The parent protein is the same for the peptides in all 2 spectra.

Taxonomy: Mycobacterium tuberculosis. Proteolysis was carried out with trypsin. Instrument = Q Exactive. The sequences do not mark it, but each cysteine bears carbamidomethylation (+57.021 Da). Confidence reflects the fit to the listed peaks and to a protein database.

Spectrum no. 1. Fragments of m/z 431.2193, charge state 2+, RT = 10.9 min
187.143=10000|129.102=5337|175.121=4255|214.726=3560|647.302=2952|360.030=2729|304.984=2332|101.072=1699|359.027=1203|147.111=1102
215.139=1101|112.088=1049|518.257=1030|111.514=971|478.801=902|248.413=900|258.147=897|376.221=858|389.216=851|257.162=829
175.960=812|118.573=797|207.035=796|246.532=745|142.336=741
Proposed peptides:
1. TLEENQK (prob. 99%)
Assigned peaks:
187.143=10000 [a2+]|129.102=5337 [y1-H2O+]|175.121=4255 [unassigned]|214.726=3560 [unassigned]|647.302=2952 [y5+]|360.030=2729 [unassigned]|304.984=2332 [unassigned]|101.072=1699 [imm(Q)]|359.027=1203 [unassigned]|147.111=1102 [y1+]
215.139=1101 [b2+]|112.088=1049 [unassigned]|518.257=1030 [y4+]|111.514=971 [unassigned]|478.801=902 [unassigned]|248.413=900 [unassigned]|258.147=897 [y2-NH3+]|376.221=858 [unassigned]|389.216=851 [y3+]|257.162=829 [y2-H2O+]
175.960=812 [unassigned]|118.573=797 [unassigned]|207.035=796 [unassigned]|246.532=745 [unassigned]|142.336=741 [unassigned]

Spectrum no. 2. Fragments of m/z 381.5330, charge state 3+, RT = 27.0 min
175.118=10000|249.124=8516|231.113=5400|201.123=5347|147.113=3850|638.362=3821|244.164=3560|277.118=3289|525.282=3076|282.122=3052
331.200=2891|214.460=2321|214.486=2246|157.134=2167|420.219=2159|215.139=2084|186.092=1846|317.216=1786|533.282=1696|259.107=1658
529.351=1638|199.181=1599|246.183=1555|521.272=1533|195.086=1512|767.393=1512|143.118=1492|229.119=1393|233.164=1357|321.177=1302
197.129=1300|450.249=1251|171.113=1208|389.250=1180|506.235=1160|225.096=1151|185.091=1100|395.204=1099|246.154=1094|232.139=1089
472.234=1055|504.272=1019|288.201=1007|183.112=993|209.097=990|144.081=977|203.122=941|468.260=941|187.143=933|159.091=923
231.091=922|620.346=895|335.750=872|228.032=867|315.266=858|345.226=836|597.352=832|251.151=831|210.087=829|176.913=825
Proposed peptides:
1. VEFEIGHSPK (prob. 99%)
Assigned peaks:
175.118=10000 [unassigned]|249.124=8516 [unassigned]|231.113=5400 [unassigned]|201.123=5347 [a2+]|147.113=3850 [y1+]|638.362=3821 [y6+]|244.164=3560 [y2+]|277.118=3289 [unassigned]|525.282=3076 [y5+]|282.122=3052 [internal GHS]
331.200=2891 [y3+]|214.460=2321 [unassigned]|214.486=2246 [unassigned]|157.134=2167 [unassigned]|420.219=2159 [unassigned]|215.139=2084 [unassigned]|186.092=1846 [unassigned]|317.216=1786 [unassigned]|533.282=1696 [unassigned]|259.107=1658 [unassigned]
529.351=1638 [unassigned]|199.181=1599 [unassigned]|246.183=1555 [unassigned]|521.272=1533 [unassigned]|195.086=1512 [unassigned]|767.393=1512 [y7+]|143.118=1492 [unassigned]|229.119=1393 [b2+]|233.164=1357 [unassigned]|321.177=1302 [unassigned]
197.129=1300 [unassigned]|450.249=1251 [y4-H2O+]|171.113=1208 [unassigned]|389.250=1180 [unassigned]|506.235=1160 [unassigned]|225.096=1151 [unassigned]|185.091=1100 [unassigned]|395.204=1099 [internal IGHS]|246.154=1094 [unassigned]|232.139=1089 [unassigned]
472.234=1055 [unassigned]|504.272=1019 [unassigned]|288.201=1007 [unassigned]|183.112=993 [unassigned]|209.097=990 [unassigned]|144.081=977 [unassigned]|203.122=941 [unassigned]|468.260=941 [y4+]|187.143=933 [unassigned]|159.091=923 [unassigned]
231.091=922 [unassigned]|620.346=895 [y6-H2O+]|335.750=872 [unassigned]|228.032=867 [unassigned]|315.266=858 [unassigned]|345.226=836 [unassigned]|597.352=832 [unassigned]|251.151=831 [unassigned]|210.087=829 [unassigned]|176.913=825 [unassigned]

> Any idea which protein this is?
Probable cold shock protein A (cspA, P9WP75).

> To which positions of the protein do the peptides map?
TLEENQK (41-47), VEFEIGHSPK (48-57).

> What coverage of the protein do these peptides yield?
17/67 residues (25%).